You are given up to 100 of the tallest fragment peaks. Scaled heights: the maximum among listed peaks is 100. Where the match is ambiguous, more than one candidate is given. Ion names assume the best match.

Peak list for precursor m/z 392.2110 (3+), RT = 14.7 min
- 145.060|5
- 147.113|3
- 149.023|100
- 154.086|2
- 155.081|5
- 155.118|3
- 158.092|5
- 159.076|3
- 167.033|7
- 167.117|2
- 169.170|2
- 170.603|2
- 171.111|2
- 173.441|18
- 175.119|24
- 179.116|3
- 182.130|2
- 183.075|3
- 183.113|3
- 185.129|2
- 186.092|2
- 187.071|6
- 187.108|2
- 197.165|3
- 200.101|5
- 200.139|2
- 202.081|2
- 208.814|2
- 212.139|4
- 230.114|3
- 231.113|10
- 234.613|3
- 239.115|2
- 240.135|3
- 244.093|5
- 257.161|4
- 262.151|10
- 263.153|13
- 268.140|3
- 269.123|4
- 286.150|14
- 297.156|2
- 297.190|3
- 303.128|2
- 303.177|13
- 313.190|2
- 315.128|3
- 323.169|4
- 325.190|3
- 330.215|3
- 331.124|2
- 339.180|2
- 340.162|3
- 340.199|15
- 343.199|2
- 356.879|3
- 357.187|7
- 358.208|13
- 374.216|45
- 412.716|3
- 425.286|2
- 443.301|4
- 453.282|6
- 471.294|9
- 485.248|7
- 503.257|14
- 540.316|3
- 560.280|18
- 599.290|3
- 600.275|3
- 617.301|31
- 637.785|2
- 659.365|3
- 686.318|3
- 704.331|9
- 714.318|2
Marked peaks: 175.12 (y1 +R); 303.18 (y2 +Q); 374.22 (y3 +A); 503.26 (y4 +E); 560.28 (y5 +G); 617.30 (y6 +G); 704.33 (y7 +S); 200.14 (b2 +KA); 257.16 (b3 +G); 358.21 (b4 +T); 471.29 (b5 +L); 158.09 (y1-NH3); 286.15 (y2-NH3); 357.19 (y3-NH3); 485.25 (y4-H2O); 599.29 (y6-H2O); 600.28 (y6-NH3); 686.32 (y7-H2O); 182.13 (b2-H2O); 183.11 (b2-NH3); 240.14 (b3-NH3); 340.20 (b4-H2O); 170.60 (b4-H2O++); 453.28 (b5-H2O); 540.32 (b6-H2O); 330.22 (a4); 443.30 (a5); 145.06 (int(SG)); 159.08 (int(GT)); 187.07 (int(GE)); 200.10 (int(AQ)); 202.08 (int(SGG)); 230.11 (int(AGT)); 244.09 (int(GGE)); 315.13 (int(GGEA)); 331.12 (int(SGGE)); 343.20 (int(AGTL))
Assignment: KAGTLSGGEAQR 99%
Mods: none; Monoisotopic mass: 1173.6102 Da; Explained intensity: 56%; Bond coverage: 10 of 11; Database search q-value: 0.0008; From protein: UvrABC system protein A (uvrA, Q180Q9); Organism: Clostridioides difficile; Neutral mass: 1173.611 Da

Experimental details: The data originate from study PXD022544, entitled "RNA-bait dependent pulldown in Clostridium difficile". Species of origin: Clostridioides difficile 630. Sample details: strain: 630; material: cell lysate; extract: RNA-bait pull-down eluate (streptavidin beads). Protease: trypsin. Acquisition details: instrument Orbitrap Fusion, fragmentation HCD.